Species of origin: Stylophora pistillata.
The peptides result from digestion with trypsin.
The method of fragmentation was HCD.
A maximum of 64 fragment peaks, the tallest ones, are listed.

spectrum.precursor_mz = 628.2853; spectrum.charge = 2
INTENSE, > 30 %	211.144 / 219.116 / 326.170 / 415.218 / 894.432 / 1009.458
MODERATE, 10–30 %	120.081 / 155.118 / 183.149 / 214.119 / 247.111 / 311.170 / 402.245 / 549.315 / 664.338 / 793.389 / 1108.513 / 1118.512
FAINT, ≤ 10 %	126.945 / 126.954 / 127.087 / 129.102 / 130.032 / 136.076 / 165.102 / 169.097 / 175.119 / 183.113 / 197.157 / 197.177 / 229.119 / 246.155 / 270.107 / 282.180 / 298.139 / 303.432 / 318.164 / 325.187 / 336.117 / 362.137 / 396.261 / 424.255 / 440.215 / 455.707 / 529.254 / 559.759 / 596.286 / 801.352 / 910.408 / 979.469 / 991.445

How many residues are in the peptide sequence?
11 residues long.

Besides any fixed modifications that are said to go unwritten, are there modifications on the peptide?
Yes. To report: oxidation on M1.

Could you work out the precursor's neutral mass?
Evaluating 2 × (m/z − 1.00728) gives 1254.556 Da.

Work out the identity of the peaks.
ion	m/z
y1 +R	175.119
y2 +A	246.155
y4 +GV	402.245
y5 +F	549.315
y6 +D	664.338
y7 +E	793.389
y8 +T	894.432
y9 +D	1009.458
y10 +V	1108.513
b2 +M[+15.9949]V	247.111
b3 +D	362.137
y9-H2O	991.445
b2-CH4SO	183.113
b3-CH4SO	298.139
a2	219.116
p-CH4SO++	596.286
Imm-F	120.081

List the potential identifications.
M[+15.9949]VDTEDFGVAR
P(correct): 0.99
Not ruled out: -

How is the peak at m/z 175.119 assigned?
m/z 175.119 is due to y1, that is, the last residue (R), charge 1+.

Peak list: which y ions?
y1, y2, y4, y5, y6, y7, y8, y9 and y10.